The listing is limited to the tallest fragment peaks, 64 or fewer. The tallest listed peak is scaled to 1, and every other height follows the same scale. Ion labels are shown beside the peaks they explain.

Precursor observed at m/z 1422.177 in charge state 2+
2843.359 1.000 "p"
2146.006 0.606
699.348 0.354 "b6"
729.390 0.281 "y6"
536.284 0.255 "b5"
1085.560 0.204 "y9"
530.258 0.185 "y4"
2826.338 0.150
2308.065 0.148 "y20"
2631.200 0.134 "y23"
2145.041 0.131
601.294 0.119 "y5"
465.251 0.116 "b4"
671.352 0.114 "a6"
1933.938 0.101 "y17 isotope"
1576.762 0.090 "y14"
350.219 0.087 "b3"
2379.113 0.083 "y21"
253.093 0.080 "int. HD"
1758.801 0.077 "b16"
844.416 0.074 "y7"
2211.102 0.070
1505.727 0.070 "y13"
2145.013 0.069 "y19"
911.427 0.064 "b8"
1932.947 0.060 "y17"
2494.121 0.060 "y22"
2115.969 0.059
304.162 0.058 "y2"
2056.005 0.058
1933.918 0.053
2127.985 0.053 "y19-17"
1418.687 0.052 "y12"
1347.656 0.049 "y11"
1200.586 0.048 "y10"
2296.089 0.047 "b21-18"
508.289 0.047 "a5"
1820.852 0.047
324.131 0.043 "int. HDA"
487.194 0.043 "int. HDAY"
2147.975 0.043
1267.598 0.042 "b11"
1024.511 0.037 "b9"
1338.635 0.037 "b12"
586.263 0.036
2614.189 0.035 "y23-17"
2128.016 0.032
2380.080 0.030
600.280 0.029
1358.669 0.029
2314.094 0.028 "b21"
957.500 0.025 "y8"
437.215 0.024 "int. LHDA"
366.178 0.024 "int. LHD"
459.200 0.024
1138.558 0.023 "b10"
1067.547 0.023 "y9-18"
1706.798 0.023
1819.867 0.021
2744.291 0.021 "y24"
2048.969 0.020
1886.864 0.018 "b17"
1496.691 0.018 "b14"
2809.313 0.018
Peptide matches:
1) VLHDAYPDLNEASAFDQIDKAPEER, probability 99%
Share of listed intensity explained: 76%
Cleavages seen: 21 of 24
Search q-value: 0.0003
Source protein: Elongation factor Tu (tuf2, A0ABY3Z539)
Protein's organism: Streptomyces rimosus
Order not fixed by the main ion series: P7-D8, P22-E23, E24-R25

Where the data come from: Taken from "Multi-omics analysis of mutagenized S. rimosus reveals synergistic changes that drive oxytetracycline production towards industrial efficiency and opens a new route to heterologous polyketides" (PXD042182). Species sampled: Streptomyces rimosus subsp. rimosus. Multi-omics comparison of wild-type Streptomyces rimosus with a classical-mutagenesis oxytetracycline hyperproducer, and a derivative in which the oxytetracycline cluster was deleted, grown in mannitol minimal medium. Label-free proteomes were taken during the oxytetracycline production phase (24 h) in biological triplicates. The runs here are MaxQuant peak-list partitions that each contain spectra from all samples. The sample: material: cells. Protein digestion was performed with trypsin. Tandem mass spectra were obtained on Q Exactive HF. Note that fragments of known charge are reported as if singly charged.